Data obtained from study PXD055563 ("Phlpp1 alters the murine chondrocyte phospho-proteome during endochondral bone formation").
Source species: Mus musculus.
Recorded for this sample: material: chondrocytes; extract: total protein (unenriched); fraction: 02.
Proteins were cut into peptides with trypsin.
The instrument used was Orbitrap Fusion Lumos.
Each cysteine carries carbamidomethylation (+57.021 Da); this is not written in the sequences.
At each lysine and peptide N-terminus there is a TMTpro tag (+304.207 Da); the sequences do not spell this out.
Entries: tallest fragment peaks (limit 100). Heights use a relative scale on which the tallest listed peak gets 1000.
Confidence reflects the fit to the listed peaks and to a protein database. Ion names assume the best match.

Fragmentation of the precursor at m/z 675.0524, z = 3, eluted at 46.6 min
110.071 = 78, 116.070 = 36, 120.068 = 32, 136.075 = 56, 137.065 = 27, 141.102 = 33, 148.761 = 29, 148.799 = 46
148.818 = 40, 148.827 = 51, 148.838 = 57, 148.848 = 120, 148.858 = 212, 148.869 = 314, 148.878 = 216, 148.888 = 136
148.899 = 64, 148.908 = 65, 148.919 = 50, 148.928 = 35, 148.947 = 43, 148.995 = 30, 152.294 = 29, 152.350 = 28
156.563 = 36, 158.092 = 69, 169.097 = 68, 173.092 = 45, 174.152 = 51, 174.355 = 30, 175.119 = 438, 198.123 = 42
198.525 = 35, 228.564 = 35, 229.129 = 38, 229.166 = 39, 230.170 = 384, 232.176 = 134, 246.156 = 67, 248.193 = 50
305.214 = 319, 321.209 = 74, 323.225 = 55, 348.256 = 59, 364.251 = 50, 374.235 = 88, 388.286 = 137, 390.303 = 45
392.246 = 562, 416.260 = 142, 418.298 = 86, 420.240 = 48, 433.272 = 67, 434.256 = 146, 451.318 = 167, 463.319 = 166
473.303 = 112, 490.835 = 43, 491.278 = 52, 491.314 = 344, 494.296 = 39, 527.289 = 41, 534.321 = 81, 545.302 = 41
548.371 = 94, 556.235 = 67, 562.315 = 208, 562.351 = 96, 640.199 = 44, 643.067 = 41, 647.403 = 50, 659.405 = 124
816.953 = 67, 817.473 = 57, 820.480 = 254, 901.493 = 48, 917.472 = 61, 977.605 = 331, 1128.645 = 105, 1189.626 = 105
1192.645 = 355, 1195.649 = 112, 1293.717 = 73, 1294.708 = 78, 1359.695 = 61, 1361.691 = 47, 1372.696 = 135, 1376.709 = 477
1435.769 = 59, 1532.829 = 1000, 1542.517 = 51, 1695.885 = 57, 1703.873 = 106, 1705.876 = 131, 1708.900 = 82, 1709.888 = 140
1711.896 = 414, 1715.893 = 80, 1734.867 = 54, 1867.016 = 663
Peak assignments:
158.092: y1-17
175.119: y1
229.129: y2-17
246.156: y2
305.214: whole tag
364.251: a1
392.246: b1
416.260: y4
463.319: a2
473.303: b2-18
491.314: b2
527.289: y5-18
545.302: y5
659.405: b4
817.473: b6
977.605: y6
1293.717: y10
1435.769: y12
1532.829: y13
Candidates:
1. SVPAASGGDKEAVAR (confidence 0.99)
PTMs: only the fixed ones
Calculated monoisotopic mass: 2022.1355 Da
Error: -0.1 ppm
Bonds covered: 11 of 14
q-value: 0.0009
From protein: Neurabin-2 (Ppp1r9b, Q6R891)
Residues: 154-168
Precursor neutral mass: 2022.135 Da
Order not shown by the fragments: G7-D9, A12-V13